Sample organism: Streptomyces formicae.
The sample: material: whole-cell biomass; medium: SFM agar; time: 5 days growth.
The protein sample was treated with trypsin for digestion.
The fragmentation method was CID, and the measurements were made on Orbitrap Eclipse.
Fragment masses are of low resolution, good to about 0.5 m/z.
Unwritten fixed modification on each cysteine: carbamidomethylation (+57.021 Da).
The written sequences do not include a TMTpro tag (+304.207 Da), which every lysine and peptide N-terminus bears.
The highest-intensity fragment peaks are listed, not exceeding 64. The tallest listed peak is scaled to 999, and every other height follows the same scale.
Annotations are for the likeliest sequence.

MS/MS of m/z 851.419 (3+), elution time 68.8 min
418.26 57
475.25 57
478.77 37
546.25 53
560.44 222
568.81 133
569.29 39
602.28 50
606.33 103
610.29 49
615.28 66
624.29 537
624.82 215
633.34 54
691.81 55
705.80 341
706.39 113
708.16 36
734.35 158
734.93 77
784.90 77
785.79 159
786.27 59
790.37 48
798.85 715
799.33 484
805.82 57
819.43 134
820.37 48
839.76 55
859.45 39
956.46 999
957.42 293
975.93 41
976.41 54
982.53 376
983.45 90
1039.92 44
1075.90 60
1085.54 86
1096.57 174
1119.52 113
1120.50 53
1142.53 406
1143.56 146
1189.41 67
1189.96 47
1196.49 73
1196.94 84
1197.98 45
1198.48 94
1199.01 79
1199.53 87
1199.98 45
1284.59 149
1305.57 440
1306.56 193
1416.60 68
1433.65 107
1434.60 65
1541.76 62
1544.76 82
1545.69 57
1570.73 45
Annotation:
mz,ion
602.28,y5
859.45,y8 +GAE
956.46,y9 +P
478.77,y9(2+)
1085.54,y10 +E
1142.53,y11 +G
1305.57,y12 +Y
1433.65,y13 +Q
1570.73,y14 +H
785.79,y14(2+)
418.26,b1 +L
633.34,b3 +SQ
819.43,b4 +W
982.53,b5 +Y
1119.52,b6 +H
560.44,b6(2+)
624.29,b7(2+) +Q
705.80,b8(2+) +Y
734.35,b9(2+) +G
798.85,b10(2+) +E
975.93,b14(2+)
1039.92,b15(2+) +Q
1416.60,y13-NH3
820.37,b4+i
957.42,y9+i
983.45,b5+i
1120.50,b6+i
1143.56,y11+i
1306.56,y12+i
1434.60,y13+i
Candidate: LSQWYHQYGEPGAEQAVER, near certain, 99%
Molecular formula: C108[13C]7H167N29[15N]2O35
Explained intensity: 67%
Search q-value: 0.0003
Species: Streptomyces formicae
Observed mass: 2551.235 Da